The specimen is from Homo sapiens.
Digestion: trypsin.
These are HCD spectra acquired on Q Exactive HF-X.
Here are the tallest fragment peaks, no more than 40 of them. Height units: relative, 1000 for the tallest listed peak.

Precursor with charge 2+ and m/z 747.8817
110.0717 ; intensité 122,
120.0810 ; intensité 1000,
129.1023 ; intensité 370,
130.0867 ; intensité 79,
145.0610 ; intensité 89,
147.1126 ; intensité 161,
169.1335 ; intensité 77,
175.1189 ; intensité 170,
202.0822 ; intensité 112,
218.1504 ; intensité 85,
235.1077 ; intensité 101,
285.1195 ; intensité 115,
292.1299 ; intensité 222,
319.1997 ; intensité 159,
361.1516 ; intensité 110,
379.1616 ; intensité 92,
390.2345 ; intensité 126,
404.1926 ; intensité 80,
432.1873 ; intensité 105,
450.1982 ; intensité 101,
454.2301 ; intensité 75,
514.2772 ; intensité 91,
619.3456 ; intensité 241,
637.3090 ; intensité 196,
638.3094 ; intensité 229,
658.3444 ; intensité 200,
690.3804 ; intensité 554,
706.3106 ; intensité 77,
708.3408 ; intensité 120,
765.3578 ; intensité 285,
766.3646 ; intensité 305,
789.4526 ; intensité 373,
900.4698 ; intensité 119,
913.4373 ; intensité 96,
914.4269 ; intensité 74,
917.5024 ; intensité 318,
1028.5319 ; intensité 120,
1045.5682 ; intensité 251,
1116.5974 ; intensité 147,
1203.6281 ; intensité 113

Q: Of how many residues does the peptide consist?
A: It has 15 residues.

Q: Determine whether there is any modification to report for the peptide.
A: None.

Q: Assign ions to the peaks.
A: [(120.0810, "immonium F"), (129.1023, "y1-H2O"), (130.0867, "y1-NH3"), (145.0610, "b2"), (147.1126, "y1"), (218.1504, "y2"), (235.1077, "int FS"), (292.1299, "b3"), (319.1997, "y3"), (361.1516, "b4-H2O"), (379.1616, "b4"), (390.2345, "y4"), (432.1873, "b5-H2O"), (450.1982, "b5"), (514.2772, "y10-H2O²⁺"), (619.3456, "y6"), (690.3804, "y7"), (706.3106, "b7"), (789.4526, "y8"), (900.4698, "y9-NH3"), (917.5024, "y9"), (1028.5319, "y10-NH3"), (1045.5682, "y10"), (1116.5974, "y11"), (1203.6281, "y12")]

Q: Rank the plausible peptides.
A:
  SGFSAQQVATQATAK | 99%

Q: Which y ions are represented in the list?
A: y1, y2, y3, y4, y6, y7, y8, y9, y10, y11 and y12.

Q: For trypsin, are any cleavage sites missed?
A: The peptide contains none.

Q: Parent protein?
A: Aryl hydrocarbon receptor nuclear translocator (ARNT, P27540), residues 645 to 659.

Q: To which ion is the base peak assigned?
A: The m/z 120.0810 peak is immonium F, meaning the immonium ion of phenylalanine.